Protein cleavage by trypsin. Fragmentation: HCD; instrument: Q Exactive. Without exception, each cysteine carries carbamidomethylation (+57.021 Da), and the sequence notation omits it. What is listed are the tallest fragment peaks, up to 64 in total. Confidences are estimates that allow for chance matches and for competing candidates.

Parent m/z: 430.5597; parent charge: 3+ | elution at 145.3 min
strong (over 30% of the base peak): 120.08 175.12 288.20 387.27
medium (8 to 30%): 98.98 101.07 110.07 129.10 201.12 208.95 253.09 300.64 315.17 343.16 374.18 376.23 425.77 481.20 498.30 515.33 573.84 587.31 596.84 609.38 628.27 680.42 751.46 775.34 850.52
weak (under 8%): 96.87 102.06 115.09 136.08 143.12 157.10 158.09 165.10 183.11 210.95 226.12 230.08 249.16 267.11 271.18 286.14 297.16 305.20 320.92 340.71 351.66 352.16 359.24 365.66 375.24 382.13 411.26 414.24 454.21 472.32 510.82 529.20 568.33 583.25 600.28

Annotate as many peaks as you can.
101.07 [imm(Q)] | 102.06 [imm(E)] | 110.07 [imm(H)] | 120.08 [imm(F)] | 158.09 [y1-NH3] | 175.12 [y1] | 253.09 [DH internal] | 267.11 [HE internal] | 271.18 [y2-NH3] | 288.20 [y2] | 352.16 [b3] | 382.13 [DHE internal] | 387.27 [y3] | 481.20 [b4] | 498.30 [y4-NH3] | 515.33 [y4] | 529.20 [DHEF internal] | 600.28 [a5] | 628.27 [b5] | 775.34 [b6]

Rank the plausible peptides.
VDHEFFQVLR (prob. 99%)

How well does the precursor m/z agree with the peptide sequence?
The error is +0.7 ppm relative to the theoretical m/z of 430.5594.